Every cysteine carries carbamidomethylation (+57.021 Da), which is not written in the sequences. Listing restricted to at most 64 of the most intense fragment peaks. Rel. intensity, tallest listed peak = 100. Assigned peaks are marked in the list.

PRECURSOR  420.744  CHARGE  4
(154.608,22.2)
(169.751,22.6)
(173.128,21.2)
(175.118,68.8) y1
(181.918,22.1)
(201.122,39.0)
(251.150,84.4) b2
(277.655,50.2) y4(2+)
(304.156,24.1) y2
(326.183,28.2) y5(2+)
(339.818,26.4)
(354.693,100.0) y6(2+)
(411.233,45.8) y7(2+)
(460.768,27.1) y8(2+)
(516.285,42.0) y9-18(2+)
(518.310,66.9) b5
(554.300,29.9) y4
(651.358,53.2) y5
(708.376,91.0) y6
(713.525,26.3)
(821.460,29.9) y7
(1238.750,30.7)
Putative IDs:
1) LHPGLLEVLGPHLER, 0.99
Modifications: none | Theoretical neutral mass: 1678.9519 Da | Bonds covered: 9 of 14 | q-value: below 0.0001 | Species: Homo sapiens | Neutral mass: 1678.947 Da

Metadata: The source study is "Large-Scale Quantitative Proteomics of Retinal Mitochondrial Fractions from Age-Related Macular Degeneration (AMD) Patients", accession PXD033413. Sample: Homo sapiens. Sample conditions: material: retinal pigment epithelium, organelle-enriched fraction; clinical group: early AMD (Minnesota Grading System stage 2). Digestion enzyme: trypsin. Run on Orbitrap Fusion Lumos.